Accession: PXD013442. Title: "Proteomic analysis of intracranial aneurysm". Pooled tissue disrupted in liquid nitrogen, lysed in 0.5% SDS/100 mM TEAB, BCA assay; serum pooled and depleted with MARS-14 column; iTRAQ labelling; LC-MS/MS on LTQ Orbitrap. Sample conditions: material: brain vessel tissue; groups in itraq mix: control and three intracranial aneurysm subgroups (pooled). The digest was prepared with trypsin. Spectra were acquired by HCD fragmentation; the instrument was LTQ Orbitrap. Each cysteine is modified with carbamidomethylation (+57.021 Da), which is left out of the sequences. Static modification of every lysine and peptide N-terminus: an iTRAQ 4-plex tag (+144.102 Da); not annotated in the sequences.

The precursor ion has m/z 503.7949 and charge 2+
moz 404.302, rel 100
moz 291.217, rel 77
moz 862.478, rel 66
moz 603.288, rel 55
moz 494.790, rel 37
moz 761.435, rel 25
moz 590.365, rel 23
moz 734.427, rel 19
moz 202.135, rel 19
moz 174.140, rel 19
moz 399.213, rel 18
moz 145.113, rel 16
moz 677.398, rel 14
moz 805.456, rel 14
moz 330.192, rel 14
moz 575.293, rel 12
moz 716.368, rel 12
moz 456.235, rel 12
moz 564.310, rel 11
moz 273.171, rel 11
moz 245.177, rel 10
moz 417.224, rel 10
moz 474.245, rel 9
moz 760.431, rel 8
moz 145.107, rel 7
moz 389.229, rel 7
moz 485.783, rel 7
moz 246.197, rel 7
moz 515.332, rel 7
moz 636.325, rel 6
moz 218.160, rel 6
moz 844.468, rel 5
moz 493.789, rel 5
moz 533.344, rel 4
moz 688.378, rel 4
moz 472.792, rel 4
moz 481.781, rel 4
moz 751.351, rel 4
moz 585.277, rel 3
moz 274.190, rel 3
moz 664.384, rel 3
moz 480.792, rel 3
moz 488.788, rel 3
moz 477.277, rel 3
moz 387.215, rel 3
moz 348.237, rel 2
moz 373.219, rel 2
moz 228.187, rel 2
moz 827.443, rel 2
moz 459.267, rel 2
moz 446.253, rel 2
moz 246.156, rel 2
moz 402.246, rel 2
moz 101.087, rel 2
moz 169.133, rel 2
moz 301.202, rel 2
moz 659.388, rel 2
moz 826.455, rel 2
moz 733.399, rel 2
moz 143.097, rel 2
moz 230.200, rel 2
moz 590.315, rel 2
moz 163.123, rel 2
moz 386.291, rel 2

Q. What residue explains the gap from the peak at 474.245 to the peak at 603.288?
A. The gap comes to 129.043. The residue that fits is glutamate (E), residue mass 129.043.

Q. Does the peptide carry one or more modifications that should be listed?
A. None.

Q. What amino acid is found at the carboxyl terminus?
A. Lysine (K)

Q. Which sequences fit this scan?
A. GAGSGELK [90%]

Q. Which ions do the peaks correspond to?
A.
y1 +K	291.22
y2 +L	404.30
y3 +E	533.34
y4 +G	590.37
y5 +S	677.40
y6 +G	734.43
y7 +A	805.46
b1 +G	202.14
b2 +A	273.17
b3 +G	330.19
b4 +S	417.22
b5 +G	474.25
b6 +E	603.29
b7 +L	716.37
y1-NH3	274.19
y2-H2O	386.29
y3-H2O	515.33
y5-H2O	659.39
b4-H2O	399.21
b5-H2O	456.24
b6-H2O	585.28
a2	245.18
a4	389.23
a5	446.25
a6	575.29
a7	688.38
p-H2O²⁺	494.79

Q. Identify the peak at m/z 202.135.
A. That's b1 at m/z 202.135, in other words the first residue (G), charge 1+.

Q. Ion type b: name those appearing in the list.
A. b1, b2, b3, b4, b5, b6 and b7.

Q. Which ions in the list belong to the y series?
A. y1, y2, y3, y4, y5, y6 and y7.